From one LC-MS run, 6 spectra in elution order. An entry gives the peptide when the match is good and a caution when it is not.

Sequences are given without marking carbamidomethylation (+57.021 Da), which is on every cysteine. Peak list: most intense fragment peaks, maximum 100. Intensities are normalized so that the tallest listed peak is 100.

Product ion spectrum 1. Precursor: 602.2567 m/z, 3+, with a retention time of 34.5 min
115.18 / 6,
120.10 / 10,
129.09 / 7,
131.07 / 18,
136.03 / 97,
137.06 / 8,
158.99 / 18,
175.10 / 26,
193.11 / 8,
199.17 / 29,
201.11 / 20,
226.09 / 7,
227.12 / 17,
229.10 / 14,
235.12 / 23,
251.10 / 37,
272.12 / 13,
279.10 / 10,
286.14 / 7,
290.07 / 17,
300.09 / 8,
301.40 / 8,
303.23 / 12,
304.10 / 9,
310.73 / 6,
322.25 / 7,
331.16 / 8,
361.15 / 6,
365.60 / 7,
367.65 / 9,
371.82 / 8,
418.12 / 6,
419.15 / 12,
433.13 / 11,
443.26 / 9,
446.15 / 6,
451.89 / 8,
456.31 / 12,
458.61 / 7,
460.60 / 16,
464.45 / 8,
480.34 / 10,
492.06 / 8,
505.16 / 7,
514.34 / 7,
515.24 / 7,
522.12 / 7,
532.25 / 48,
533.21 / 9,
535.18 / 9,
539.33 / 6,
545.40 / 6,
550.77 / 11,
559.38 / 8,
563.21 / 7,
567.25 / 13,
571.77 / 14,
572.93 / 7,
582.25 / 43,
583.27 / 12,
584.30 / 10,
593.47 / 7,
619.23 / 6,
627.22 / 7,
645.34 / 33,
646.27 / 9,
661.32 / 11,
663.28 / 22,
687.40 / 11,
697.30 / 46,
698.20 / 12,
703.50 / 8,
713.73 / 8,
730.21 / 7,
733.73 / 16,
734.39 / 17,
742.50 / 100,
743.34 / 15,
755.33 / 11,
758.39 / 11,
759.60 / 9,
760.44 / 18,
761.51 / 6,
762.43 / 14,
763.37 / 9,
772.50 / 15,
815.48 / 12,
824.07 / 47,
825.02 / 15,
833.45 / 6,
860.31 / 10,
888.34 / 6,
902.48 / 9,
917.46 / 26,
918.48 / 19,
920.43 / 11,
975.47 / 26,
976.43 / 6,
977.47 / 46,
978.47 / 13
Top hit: [Carbamyl]-DYGRQPQGYDYEDR
Confidence: 0.85
Modified residues: carbamylation on the N-terminus | Theoretical neutral mass: 1803.7449 Da | Cleavages seen: 12 of 13 | Stretches of unproven order: P6-Q7
Labelled peaks: 175.10 y1, 290.07 y2, 419.15 y3, 582.25 y4, 697.30 y5, 860.31 y6, 917.46 y7, 571.77 y9++, 713.73 y11++, 742.50 y12++, 824.07 y13++, 158.99 b1, 322.25 b2, 535.18 b4, 663.28 b5, 888.34 b7, 758.39 b12++, 272.12 y2-H2O, 361.15 b3-H2O, 645.34 b5-H2O, 131.07 a1, 136.03 immonium Y, 583.27 y4 13C, 698.20 y5 13C, 918.48 y7 13C

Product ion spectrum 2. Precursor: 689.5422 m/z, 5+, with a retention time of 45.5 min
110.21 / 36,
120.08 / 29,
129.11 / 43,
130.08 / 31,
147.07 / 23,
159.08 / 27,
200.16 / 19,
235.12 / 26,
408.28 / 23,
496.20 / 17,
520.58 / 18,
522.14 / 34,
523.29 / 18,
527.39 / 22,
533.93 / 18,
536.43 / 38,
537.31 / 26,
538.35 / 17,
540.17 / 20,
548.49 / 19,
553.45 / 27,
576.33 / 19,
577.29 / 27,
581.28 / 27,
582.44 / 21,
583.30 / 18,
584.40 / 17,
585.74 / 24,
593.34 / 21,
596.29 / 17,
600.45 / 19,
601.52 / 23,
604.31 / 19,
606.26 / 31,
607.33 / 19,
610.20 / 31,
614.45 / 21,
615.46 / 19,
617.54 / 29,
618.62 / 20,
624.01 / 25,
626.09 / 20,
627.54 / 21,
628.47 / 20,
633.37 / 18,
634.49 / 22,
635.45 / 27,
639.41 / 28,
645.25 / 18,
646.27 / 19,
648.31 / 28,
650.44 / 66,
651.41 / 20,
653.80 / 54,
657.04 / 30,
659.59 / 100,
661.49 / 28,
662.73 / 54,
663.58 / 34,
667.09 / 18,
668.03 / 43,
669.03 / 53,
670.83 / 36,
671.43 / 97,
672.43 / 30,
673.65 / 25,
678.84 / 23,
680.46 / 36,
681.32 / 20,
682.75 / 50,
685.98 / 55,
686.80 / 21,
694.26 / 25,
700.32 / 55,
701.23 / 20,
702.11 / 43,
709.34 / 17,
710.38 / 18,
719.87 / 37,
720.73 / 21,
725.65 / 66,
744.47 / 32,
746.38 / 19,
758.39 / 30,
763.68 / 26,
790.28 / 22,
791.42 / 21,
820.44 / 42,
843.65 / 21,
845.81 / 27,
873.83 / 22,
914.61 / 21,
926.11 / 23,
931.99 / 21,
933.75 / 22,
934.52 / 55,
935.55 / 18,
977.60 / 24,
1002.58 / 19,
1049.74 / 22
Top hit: WATHGGPTTNNAHPHATDHVAVVHNGIIENFK with an M+1 precursor
Confidence: 0.95
Modified residues: none | Theoretical neutral mass: 3441.6715 Da | Cleavages seen: 12 of 31 | Stretches of unproven order: W1-H4, P7-H13, H15-H19, V20-A21, G26-I27, I28-E29, N30-F31
Labelled peaks: 147.07 y1, 408.28 y3, 650.44 y5, 820.44 y7, 934.52 y8, 536.43 y9++, 668.03 y18+++, 1049.74 y19++, 700.32 y19+++, 496.20 b4, 610.20 b6, 1002.58 b19++, 669.03 b19+++, 725.65 b21+++, 129.11 y1-H2O, 633.37 y5-NH3, 790.28 b8-H2O or b15++, 685.98 precursor-H2O^5, 110.21 immonium H, 120.08 immonium F, 159.08 immonium W, 651.41 y5 13C, 935.55 y8 13C

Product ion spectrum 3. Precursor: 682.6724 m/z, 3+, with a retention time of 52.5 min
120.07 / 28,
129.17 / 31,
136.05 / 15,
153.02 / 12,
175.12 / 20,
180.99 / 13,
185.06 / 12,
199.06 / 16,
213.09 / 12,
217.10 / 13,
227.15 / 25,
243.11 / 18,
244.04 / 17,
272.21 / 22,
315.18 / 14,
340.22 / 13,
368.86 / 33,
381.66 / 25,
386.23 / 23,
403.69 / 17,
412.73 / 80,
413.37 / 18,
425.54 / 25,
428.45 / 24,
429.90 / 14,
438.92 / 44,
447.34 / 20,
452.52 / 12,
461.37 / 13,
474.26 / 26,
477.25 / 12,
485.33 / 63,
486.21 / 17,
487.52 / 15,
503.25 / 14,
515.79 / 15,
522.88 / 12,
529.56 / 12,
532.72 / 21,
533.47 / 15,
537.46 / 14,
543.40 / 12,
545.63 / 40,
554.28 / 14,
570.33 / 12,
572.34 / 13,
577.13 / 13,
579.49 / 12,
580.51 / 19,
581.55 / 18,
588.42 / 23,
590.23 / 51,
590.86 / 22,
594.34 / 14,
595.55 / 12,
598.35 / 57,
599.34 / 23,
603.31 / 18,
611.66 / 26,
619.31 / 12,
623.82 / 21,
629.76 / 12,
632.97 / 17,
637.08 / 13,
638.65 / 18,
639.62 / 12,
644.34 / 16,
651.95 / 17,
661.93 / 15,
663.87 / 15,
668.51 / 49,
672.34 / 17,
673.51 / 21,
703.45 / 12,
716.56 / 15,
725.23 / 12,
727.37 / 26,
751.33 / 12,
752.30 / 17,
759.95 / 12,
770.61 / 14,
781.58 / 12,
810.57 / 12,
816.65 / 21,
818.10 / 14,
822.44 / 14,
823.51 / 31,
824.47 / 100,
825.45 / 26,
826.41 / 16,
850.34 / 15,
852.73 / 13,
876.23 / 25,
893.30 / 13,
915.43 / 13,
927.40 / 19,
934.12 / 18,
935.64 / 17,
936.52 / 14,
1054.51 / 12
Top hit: [Carbamyl]-HDVRIDNVDDPEIVNPR
Confidence: 0.75
Labelled peaks: 175.12 y1, 272.21 y2, 386.23 y3, 485.33 y4, 598.35 y5, 727.37 y6, 824.47 y7, 412.73 y7++, 1054.51 y9, 876.23 y15++, 180.99 b1, 447.34 b7++, 781.58 b13++, 554.28 b9++ or b14+++, 486.21 y4 13C, 599.34 y5 13C, 825.45 y7 13C

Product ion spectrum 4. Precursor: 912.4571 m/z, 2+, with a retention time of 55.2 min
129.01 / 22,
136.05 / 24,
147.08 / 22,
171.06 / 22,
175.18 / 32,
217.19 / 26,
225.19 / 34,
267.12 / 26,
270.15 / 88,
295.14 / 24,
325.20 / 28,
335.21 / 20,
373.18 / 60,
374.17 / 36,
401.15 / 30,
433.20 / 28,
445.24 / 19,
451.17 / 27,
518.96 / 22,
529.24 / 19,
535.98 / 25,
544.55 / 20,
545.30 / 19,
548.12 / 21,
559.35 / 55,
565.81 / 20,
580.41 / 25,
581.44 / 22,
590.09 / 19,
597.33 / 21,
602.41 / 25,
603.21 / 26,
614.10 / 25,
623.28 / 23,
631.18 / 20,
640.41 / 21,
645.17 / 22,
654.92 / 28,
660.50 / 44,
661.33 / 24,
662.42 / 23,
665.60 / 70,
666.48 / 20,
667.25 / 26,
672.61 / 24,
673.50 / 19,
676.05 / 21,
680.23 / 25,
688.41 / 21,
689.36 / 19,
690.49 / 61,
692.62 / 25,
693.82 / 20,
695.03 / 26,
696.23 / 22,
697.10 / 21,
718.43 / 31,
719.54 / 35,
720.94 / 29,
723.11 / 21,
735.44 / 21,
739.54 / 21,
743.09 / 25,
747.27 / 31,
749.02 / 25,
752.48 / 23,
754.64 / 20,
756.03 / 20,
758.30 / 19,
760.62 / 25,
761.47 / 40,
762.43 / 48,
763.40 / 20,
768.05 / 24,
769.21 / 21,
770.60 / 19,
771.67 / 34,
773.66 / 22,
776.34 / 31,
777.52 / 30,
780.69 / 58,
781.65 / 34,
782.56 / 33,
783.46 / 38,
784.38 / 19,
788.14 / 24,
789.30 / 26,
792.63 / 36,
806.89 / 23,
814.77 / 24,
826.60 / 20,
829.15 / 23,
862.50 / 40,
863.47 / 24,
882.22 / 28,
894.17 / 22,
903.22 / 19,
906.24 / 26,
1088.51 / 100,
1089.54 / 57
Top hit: IGVMYGNPETTTGGNALK with an M+1 precursor
Confidence: 0.99
Modified residues: none | Theoretical neutral mass: 1821.8931 Da | Cleavages seen: 10 of 17 | Stretches of unproven order: I1-G2, Y5-N7, P8-E9, N15-L17
Labelled peaks: 147.08 y1, 445.24 y4, 559.35 y6, 660.50 y7, 761.47 y8, 862.50 y9, 1088.51 y11, 171.06 b2, 270.15 b3, 401.15 b4, 735.44 b7, 718.43 b7-NH3, 903.22 precursor-H2O++, 136.05 immonium Y, 661.33 y7 13C, 863.47 y9 13C, 1089.54 y11 13C

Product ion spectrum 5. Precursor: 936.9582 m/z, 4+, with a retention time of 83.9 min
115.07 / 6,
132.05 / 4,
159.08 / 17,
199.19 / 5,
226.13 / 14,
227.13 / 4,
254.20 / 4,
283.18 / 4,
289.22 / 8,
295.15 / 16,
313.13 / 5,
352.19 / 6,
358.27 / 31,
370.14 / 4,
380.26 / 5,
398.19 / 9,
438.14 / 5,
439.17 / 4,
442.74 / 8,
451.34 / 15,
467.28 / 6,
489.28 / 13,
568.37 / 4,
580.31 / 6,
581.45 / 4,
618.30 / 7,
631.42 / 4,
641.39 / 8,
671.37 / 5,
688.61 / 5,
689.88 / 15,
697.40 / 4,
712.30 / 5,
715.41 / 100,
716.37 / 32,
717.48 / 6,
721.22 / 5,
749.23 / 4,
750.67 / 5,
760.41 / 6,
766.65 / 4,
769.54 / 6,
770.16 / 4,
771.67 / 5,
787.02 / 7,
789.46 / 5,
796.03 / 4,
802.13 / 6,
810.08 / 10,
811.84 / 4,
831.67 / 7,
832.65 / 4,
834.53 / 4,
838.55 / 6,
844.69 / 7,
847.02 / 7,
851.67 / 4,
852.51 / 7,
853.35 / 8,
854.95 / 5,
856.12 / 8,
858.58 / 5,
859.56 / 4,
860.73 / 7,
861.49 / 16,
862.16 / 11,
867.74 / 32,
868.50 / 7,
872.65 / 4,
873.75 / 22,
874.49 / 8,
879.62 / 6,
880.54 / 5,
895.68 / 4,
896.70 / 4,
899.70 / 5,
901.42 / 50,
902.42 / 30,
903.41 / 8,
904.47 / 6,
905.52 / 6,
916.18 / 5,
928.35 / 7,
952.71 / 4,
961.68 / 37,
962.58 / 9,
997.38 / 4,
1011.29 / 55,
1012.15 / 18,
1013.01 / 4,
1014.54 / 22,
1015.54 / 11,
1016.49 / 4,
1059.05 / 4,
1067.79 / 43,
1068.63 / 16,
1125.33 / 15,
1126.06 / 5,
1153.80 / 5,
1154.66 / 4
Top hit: FLHCLPAHRD[Methyl]EEVTSDVIDGPQSLIWPEAENR
Confidence: 0.30
Alternative assignments: FLHCLPAHRDEE[Methyl]VTSDVIDGPQSLIWPEAENR (0.25); FLHCLPAHR[Methyl]DEEVTSDVIDGPQSLIWPEAENR (0.20); FLHCLPAHRDE[Methyl]EVTSDVIDGPQSLIWPEAENR (0.10)
Labelled peaks (best match): 289.22 y2, 489.28 y4, 618.30 y5, 715.41 y6, 358.27 y6++, 901.42 y7, 451.34 y7++, 1014.54 y8, 398.19 b3, 671.37 b5, 810.08 b13++, 961.68 b16++, 1011.29 b17++, 1067.79 b18++, 1125.33 b19++, 873.75 b23+++, 697.40 y6-H2O, 380.26 b3-H2O, 159.08 immonium W, 716.37 y6 13C, 902.42 y7 13C, 1015.54 y8 13C

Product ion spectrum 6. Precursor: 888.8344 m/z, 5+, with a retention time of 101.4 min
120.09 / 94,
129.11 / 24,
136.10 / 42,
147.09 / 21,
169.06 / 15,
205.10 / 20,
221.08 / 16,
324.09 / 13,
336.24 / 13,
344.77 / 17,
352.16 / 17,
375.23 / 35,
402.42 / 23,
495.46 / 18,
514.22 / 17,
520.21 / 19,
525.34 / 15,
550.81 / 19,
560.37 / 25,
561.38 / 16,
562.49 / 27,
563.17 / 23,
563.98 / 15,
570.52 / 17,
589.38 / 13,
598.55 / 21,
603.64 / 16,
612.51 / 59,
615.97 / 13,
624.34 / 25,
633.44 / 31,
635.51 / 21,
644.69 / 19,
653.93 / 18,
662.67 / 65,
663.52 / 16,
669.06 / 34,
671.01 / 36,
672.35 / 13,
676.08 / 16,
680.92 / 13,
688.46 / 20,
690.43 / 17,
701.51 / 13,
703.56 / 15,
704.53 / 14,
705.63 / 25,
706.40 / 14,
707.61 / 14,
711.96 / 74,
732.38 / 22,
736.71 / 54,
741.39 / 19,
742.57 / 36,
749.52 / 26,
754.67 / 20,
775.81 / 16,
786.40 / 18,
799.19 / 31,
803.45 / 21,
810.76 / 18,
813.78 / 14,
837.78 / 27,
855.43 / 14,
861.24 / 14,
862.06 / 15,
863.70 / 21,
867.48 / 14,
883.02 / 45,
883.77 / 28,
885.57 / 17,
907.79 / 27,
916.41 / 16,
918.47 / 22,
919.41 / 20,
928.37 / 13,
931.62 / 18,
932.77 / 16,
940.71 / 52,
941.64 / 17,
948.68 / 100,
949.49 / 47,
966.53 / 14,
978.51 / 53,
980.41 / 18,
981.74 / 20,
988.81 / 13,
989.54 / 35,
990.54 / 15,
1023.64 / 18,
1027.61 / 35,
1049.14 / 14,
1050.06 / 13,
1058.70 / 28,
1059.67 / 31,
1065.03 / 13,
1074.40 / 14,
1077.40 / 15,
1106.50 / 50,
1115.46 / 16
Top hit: FGFFVNHDLAGYEVPVHADIPHQEVIFLEEADDKANPMK with an M+1 precursor
Confidence: 0.85
Alternative assignments: FGFFVN[Deamidated]HDLAGYEVPVHADIPHQEVIFLEEADDKANPMK (0.05); FGFFVNHDLAGYEVPVHADIPHQ[Deamidated]EVIFLEEADDKANPMK (0.05)
Modified residues: none | Theoretical neutral mass: 4438.1369 Da | Cleavages seen: 17 of 38 | Stretches of unproven order: F1-G2, F4-L9, A10-E13, P15-D19, P21-V25, L28-E30, A35-N36, P37-M38
Labelled peaks (best match): 147.09 y1, 375.23 y3, 560.37 y5, 688.46 y6, 803.45 y7, 918.47 y8, 989.54 y9, 1106.50 y19++, 948.68 y25+++, 205.10 b2, 352.16 b3, 1077.40 b9, 749.52 b13++, 799.19 b14++, 1058.70 b19++, 940.71 b25+++, 978.51 b26+++, 1027.61 b27+++, 129.11 y1-H2O, 120.09 immonium F, 136.10 immonium Y, 990.54 y9 13C

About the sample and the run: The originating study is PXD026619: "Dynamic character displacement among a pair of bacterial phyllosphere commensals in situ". The study's record names Rhizobium sp. Leaf68 and Sphingomonas sp. Leaf257. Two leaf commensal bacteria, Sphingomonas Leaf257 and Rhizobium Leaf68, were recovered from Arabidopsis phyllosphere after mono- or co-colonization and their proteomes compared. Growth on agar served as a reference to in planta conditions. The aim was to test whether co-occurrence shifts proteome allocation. Digested with trypsin. Mass spectrometer: Orbitrap Fusion. Fragmentation method: HCD. Fragment tolerance: 0.5 m/z.